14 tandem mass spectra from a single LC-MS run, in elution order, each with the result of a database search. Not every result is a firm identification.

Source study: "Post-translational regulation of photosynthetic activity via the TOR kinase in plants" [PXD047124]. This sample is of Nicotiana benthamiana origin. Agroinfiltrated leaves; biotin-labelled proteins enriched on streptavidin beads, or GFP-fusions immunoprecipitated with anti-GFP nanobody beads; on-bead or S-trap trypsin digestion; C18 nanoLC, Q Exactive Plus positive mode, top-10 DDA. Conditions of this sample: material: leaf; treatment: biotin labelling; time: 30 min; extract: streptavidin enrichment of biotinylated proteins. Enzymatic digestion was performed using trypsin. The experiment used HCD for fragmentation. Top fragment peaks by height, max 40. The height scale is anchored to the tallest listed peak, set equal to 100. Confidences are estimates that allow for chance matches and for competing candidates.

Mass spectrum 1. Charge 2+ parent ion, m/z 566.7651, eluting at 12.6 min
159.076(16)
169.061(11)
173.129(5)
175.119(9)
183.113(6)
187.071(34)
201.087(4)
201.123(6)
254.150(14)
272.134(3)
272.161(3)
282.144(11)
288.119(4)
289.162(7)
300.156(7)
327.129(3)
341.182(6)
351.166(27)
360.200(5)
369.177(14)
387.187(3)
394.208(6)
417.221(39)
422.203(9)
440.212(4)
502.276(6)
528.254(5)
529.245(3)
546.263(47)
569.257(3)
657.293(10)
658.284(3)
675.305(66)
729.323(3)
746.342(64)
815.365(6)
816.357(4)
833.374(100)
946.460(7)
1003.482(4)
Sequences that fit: none found

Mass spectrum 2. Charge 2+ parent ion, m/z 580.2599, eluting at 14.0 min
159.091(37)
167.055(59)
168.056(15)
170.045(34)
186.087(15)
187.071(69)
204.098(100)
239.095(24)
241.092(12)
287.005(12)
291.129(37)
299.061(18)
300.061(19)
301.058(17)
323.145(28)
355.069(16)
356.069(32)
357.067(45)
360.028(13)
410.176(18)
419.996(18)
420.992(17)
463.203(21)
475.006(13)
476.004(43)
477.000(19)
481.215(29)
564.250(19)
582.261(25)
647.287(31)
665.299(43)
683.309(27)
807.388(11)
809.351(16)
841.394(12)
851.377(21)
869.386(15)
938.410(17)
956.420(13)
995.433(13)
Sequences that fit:
1. NAHSATTWSGQ (0.99)
Annotated peaks:
| m/z | ion |
|---|---|
| 159.091 | immonium W |
| 186.087 | b2 |
| 187.071 | y2-NH3 |
| 204.098 | y2 |
| 291.129 | y3 |
| 323.145 | b3 |
| 410.176 | b4 |
| 463.203 | b5-H2O |
| 481.215 | b5 |
| 564.250 | b6-H2O |
| 582.261 | b6 |
| 665.299 | b7-H2O |
| 683.309 | b7 |
| 841.394 | a8 |
| 851.377 | b8-H2O |
| 869.386 | b8 |
| 938.410 | b9-H2O |
| 956.420 | b9 |
| 995.433 | b10-H2O |

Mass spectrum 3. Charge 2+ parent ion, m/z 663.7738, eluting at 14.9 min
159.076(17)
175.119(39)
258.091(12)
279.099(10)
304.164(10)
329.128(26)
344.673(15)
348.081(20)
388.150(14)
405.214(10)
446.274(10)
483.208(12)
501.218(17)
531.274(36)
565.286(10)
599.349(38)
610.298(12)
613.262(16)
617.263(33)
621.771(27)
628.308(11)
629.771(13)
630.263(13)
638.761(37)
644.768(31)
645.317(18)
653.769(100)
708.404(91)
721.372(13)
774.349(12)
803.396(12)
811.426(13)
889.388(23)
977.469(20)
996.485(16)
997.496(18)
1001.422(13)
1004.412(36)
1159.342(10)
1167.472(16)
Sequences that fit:
1. SAYDDENPQMR isolated at M+1 (0.99)
Annotated peaks:
| m/z | ion |
|---|---|
| 159.076 | b2 |
| 175.119 | y1 |
| 531.274 | y4 |
| 645.317 | y5 |
| 774.349 | y6 |
| 889.388 | y7 |
| 1004.412 | y8 |
| 1167.472 | y9 |

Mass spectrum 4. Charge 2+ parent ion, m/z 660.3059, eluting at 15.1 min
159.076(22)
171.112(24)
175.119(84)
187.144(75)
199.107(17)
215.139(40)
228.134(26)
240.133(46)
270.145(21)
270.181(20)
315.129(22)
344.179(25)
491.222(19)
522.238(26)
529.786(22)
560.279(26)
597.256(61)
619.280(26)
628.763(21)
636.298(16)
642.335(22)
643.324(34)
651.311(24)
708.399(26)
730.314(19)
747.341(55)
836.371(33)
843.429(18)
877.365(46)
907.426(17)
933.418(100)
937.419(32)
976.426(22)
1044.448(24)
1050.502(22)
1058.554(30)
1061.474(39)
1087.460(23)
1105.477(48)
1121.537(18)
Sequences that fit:
1. ASVQWQQNSDR isolated at M+1 (0.90)
Annotated peaks:
| m/z | ion |
|---|---|
| 159.076 | b2 |
| 175.119 | y1 |
| 240.133 | b3-H2O |
| 491.222 | y4 |
| 522.238 | y8-H2O^2 |
| 619.280 | y5 |
| 730.314 | y6-NH3 |
| 747.341 | y6 |
| 933.418 | y7 |
| 1044.448 | y8-NH3 |
| 1061.474 | y8 |

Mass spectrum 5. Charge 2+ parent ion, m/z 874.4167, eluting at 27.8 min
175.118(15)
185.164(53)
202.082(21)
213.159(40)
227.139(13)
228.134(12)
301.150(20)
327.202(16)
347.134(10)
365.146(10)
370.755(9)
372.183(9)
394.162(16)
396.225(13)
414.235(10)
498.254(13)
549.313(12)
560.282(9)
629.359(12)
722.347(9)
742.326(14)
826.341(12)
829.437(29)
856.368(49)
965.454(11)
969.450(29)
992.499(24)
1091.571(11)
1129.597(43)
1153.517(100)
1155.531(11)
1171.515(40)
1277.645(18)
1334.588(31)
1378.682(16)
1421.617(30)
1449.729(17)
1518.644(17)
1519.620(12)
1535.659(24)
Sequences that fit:
1. VLNSYW[Oxidation]INEDSTYK (0.75)
2. none of these (0.25)
Annotated peaks:
| m/z | ion |
|---|---|
| 185.164 | a2 |
| 202.082 | int. NS |
| 213.159 | b2 |
| 228.134 | int. LN |
| 327.202 | b3 |
| 347.134 | int. NSY-H2O |
| 365.146 | int. NSY |
| 396.225 | b4-H2O |
| 414.235 | b4 |
| 498.254 | y4 |
| 742.326 | y6 |
| 856.368 | y7 |
| 969.450 | y8 |
| 1153.517 | y9-H2O |
| 1171.515 | y9 |
| 1334.588 | y10 |
| 1421.617 | y11 |
| 1518.644 | y12-NH3 |
| 1535.659 | y12 |

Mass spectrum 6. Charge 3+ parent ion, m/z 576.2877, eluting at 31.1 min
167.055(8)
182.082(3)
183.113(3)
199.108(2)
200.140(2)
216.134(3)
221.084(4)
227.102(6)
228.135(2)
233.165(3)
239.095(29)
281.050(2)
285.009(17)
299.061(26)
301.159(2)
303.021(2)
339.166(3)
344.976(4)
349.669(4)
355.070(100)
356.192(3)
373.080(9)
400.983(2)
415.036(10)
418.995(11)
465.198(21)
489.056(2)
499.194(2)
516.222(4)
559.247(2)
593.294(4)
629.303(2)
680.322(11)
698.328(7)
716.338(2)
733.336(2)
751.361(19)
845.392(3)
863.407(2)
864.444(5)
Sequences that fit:
1. QVQC[Carbamidomethyl]ISFIASKPEGY (0.75)
2. none of these (0.25)
Annotated peaks:
| m/z | ion |
|---|---|
| 182.082 | y1 |
| 200.140 | a2 |
| 228.135 | b2 |
| 339.166 | b3-NH3 |
| 356.192 | b3 |
| 465.198 | y4 |
| 499.194 | b4-NH3 |
| 516.222 | b4 |
| 593.294 | y5 |
| 629.303 | b5 |
| 680.322 | y6 |
| 698.328 | b6-H2O |
| 716.338 | b6 |
| 751.361 | y7 |
| 845.392 | b7-H2O |
| 863.407 | b7 |
| 864.444 | y8 |

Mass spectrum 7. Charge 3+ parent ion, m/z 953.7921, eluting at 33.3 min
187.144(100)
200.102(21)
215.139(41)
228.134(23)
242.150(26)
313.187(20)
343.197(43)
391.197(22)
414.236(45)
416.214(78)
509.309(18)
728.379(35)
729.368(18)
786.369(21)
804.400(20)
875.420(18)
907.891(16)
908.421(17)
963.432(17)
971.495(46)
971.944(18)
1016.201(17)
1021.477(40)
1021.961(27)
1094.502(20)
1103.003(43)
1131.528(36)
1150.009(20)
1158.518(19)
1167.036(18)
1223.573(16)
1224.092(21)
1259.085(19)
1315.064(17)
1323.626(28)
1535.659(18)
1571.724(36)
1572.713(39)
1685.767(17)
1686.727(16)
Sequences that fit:
1. TLQALQYVQENPDEVC[Carbamidomethyl]PAGW[Oxidation]KPGDK (0.65)
2. TLQALQYVQENPDEVC[Carbamidomethyl]P[Oxidation]AGWKPGDK (0.10)
3. none of these (0.25)
Annotated peaks, assuming the first:
| m/z | ion |
|---|---|
| 187.144 | a2 |
| 200.102 | int. QA |
| 215.139 | b2 |
| 228.134 | int. VQ |
| 242.150 | int. LQ |
| 313.187 | int. LQA |
| 343.197 | b3 |
| 391.197 | int. QYV |
| 414.236 | b4 |
| 416.214 | y4 |
| 509.309 | b5-H2O |
| 728.379 | y6-H2O |
| 729.368 | y6-NH3 |
| 786.369 | y14^2 |
| 907.891 | y16^2 |
| 963.432 | y17-NH3^2 |
| 971.495 | y9 |
| 971.944 | y17^2 |
| 1021.477 | y18^2 |
| 1094.502 | y19-NH3^2 |
| 1103.003 | y19^2 |
| 1131.528 | y10 |
| 1158.518 | y20-NH3^2 |
| 1167.036 | y20^2 |
| 1223.573 | y21^2 |
| 1259.085 | y22^2 |
| 1571.724 | y14 |
| 1685.767 | y15 |

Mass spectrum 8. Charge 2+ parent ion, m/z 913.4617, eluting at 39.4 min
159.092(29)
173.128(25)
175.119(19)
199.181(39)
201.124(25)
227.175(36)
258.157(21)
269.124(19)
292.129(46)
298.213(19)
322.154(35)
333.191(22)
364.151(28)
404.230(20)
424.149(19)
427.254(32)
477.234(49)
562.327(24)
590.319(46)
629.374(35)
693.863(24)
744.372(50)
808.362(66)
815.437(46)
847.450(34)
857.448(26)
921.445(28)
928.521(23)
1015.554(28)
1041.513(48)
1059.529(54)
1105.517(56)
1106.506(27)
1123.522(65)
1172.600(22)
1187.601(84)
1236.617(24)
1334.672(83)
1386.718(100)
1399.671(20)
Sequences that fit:
1. SLYQFGDSLADAGNVIR (0.75)
2. none of these (0.25)
Annotated peaks:
| m/z | ion |
|---|---|
| 173.128 | a2 |
| 175.119 | y1 |
| 201.124 | b2 |
| 629.374 | y6 |
| 815.437 | y8 |
| 928.521 | y9 |
| 1015.554 | y10 |
| 1187.601 | y12 |
| 1334.672 | y13 |

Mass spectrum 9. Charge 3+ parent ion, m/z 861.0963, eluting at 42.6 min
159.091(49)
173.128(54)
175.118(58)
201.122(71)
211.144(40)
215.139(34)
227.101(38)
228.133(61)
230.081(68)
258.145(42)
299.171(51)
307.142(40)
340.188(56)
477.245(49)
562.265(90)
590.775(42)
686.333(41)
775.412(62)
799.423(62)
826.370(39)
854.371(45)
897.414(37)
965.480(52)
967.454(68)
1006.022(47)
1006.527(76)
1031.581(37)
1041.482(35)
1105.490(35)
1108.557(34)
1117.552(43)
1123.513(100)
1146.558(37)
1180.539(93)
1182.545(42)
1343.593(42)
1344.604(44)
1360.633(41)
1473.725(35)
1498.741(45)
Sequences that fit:
1. SLGEEIGIPIEVYGPEATM[Oxidation]TGIC[Carbamidomethyl]K isolated at M+1 (0.90)
Annotated peaks:
| m/z | ion |
|---|---|
| 173.128 | a2 |
| 201.122 | b2 |
| 211.144 | int. IP |
| 227.101 | int. PE |
| 258.145 | b3 |
| 307.142 | y2 |
| 340.188 | int. PIE |
| 477.245 | y4 |
| 562.265 | y10^2 |
| 590.775 | y11^2 |
| 686.333 | b7 |
| 799.423 | b8 |
| 826.370 | y7 |
| 897.414 | y8 |
| 967.454 | y18-H2O^2 |
| 1105.490 | y10-H2O |
| 1123.513 | y10 |
| 1180.539 | y11 |
| 1343.593 | y12 |
| 1344.604 | y12 M+1 |

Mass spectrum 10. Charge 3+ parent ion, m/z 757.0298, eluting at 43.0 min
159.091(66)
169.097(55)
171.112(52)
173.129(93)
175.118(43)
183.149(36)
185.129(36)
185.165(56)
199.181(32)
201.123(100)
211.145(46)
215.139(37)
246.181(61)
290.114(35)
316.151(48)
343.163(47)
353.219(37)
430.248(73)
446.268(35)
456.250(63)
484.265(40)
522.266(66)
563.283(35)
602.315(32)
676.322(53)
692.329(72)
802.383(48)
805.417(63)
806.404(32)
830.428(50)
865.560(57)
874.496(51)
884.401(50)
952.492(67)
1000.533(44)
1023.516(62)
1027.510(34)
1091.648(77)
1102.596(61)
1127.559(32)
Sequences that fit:
1. GLMSLPADGSESTAFIEDW[Oxidation]VK (0.40)
2. none of these (0.60)
Annotated peaks:
| m/z | ion |
|---|---|
| 159.091 | immonium W |
| 171.112 | b2 |
| 246.181 | y2 |
| 430.248 | y3-H2O |
| 484.265 | b5-H2O |
| 563.283 | y4 |
| 692.329 | y5 |
| 805.417 | y6 |
| 884.401 | y16^2 |
| 952.492 | y7 |
| 1023.516 | y8 |

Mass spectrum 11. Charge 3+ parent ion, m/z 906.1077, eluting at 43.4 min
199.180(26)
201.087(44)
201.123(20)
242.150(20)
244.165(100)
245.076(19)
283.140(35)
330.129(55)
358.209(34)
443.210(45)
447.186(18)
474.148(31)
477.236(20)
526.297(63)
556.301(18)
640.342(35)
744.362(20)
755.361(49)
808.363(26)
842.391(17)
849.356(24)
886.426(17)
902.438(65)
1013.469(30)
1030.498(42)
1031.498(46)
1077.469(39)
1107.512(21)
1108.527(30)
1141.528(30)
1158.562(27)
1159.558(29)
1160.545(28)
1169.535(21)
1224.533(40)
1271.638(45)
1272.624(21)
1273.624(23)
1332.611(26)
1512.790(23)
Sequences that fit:
1. AEEILNN[Deamidated]TPDAYILQQFDNPANPK (0.55)
2. AEEILN[Deamidated]NTPDAYILQQFDNPANPK (0.45)
Annotated peaks, assuming the first:
| m/z | ion |
|---|---|
| 201.087 | b2 |
| 242.150 | int. LQ |
| 244.165 | y2 |
| 283.140 | int. NPA |
| 330.129 | b3 |
| 358.209 | y3 |
| 443.210 | b4 |
| 447.186 | int. PDAY |
| 526.297 | y5 |
| 556.301 | b5 |
| 640.342 | y6 |
| 755.361 | y7 |
| 886.426 | b8 |
| 902.438 | y8 |
| 1013.469 | y9-NH3 |
| 1030.498 | y9 |
| 1031.498 | y9 M+1 |
| 1141.528 | y10-NH3 |
| 1158.562 | y10 |
| 1159.558 | y10 M+1 |
| 1169.535 | b11 |
| 1271.638 | y11 |
| 1332.611 | b12 |

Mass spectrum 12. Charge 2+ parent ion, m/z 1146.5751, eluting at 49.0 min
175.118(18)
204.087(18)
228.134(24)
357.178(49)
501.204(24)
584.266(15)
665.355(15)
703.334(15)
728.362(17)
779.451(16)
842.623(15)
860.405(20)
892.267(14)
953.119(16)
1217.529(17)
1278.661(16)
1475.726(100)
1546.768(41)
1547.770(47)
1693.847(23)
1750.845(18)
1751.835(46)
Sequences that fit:
1. LNELAGFAPDQEIDLFEEIK isolated at M+1 (0.90)
Annotated peaks:
| m/z | ion |
|---|---|
| 228.134 | b2 |
| 357.178 | b3 |
| 665.355 | y5 |
| 728.362 | b7-NH3 |
| 1475.726 | y12 |
| 1546.768 | y13 |
| 1547.770 | y13 M+1 |
| 1693.847 | y14 |
| 1750.845 | y15 |
| 1751.835 | y15 M+1 |

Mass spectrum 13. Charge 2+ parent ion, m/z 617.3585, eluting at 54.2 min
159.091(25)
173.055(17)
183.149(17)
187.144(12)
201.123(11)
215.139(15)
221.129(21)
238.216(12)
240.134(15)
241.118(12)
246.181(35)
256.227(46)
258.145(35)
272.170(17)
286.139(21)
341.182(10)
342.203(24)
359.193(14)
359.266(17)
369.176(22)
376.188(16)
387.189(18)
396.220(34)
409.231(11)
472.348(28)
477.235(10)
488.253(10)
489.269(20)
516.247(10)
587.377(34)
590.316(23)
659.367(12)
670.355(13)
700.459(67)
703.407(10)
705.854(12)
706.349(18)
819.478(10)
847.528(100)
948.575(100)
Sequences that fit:
1. N[Deamidated]GLTFLDLIVK (0.99)
Annotated peaks:
| m/z | ion |
|---|---|
| 173.055 | b2 |
| 187.144 | int. LT-CO |
| 215.139 | int. LT |
| 246.181 | y2 |
| 258.145 | a3 |
| 286.139 | b3 |
| 342.203 | int. LDL |
| 359.193 | a4 |
| 359.266 | y3 |
| 369.176 | b4-H2O |
| 376.188 | int. FLD |
| 387.189 | b4 |
| 472.348 | y4 |
| 477.235 | int. TFLD |
| 489.269 | int. FLDL |
| 516.247 | b5-H2O |
| 587.377 | y5 |
| 700.459 | y6 |
| 847.528 | y7 |
| 948.575 | y8 |

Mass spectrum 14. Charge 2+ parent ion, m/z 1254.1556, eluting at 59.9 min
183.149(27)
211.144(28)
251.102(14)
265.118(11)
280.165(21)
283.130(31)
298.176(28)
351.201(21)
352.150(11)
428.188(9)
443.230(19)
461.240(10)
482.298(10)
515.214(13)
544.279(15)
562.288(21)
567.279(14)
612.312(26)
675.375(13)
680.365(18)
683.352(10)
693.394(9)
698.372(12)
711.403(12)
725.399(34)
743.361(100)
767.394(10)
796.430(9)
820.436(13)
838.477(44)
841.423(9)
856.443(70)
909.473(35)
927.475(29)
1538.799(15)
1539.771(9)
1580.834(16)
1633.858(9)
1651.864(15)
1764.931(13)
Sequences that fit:
1. SEPLGTISAAPWGSALILPISYTY (0.90)
Annotated peaks:
| m/z | ion |
|---|---|
| 183.149 | int. PL-CO |
| 211.144 | int. PL |
| 251.102 | int. SY |
| 265.118 | y2-H2O |
| 280.165 | int. PIS-H2O |
| 283.130 | y2 |
| 298.176 | int. PIS |
| 352.150 | int. SYT |
| 428.188 | y3-H2O |
| 461.240 | int. PISY |
| 482.298 | int. PLGTI |
| 515.214 | y4-H2O |
| 562.288 | int. PISYT |
| 567.279 | b6-H2O |
| 612.312 | int. PWGSAL |
| 680.365 | b7-H2O |
| 698.372 | b7 |
| 743.361 | y6 |
| 767.394 | b8-H2O |
| 856.443 | b9 |
| 909.473 | b10-H2O |
| 927.475 | b10 |
| 1538.799 | b16 |
| 1580.834 | y14 |
| 1633.858 | b17-H2O |
| 1651.864 | b17 |
| 1764.931 | b18 |